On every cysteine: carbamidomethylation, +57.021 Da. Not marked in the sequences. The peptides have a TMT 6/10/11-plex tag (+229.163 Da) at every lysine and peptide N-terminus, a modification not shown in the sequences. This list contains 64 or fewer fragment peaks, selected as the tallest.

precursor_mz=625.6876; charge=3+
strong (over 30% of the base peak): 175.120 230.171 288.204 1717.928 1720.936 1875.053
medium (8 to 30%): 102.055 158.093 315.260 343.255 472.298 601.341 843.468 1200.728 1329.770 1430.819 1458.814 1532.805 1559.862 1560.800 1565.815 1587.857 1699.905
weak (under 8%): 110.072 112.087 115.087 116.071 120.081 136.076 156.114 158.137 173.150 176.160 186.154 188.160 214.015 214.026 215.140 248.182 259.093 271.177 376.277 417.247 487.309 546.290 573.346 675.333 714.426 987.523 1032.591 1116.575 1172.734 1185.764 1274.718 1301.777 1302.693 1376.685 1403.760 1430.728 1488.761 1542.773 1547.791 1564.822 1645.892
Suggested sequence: LEELEKEEELR
Reliability: 99%
Calculated mass: 1874.0403 Da; Precursor mass error: +0.4 ppm; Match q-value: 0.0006; Protein: GTP-binding protein 4 (GTPBP4, Q9BZE4); Protein positions: 450-460; Taxon: Homo sapiens; Measured neutral mass: 1874.041 Da
Ions assigned:
E immonium 102.055
R-17 immonium 112.087
y1-17 158.093
y1 175.120
tag ion 230.171
y2-17 271.177
y2 288.204
a1 315.260
b1 343.255
y3 417.247
b2 472.298
y4 546.290
a3 573.346
b3 601.341
y5 675.333
b4 714.426
b5 843.468
y6 1032.591
a6 1172.734
b6 1200.728
y8 1274.718
a7 1301.777
b7 1329.770
y9 1403.760
a8 1430.819
b8 1458.814
y10 1532.805
a9 1559.862
b9 1587.857
precursor 1875.053

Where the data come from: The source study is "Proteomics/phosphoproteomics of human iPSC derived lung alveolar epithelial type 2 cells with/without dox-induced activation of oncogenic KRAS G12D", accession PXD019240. Source organism: Homo sapiens. Tryptic digestion, TMT 10-plex labelling of eight samples, pooling, basic reversed-phase HPLC into 12 fractions; each fraction analysed directly for proteome and after phosphopeptide enrichment; HCD on Q Exactive HF-X; MaxQuant/Andromeda peak lists. Experimental condition: strain: iPSC line with NKX2-1 GFP and SFTPC tdTomato reporters; material: iPSC-derived alveolar epithelial type 2 cells; genotype: doxycycline-inducible KRAS G12D in AAVS1; extract: whole proteome; tmt mix: doxycycline vs vehicle. Protein digestion was performed with trypsin. The peptides were measured on Q Exactive HF-X. Processing: isotope clusters collapsed and converted to charge 1; other peaks left as measured.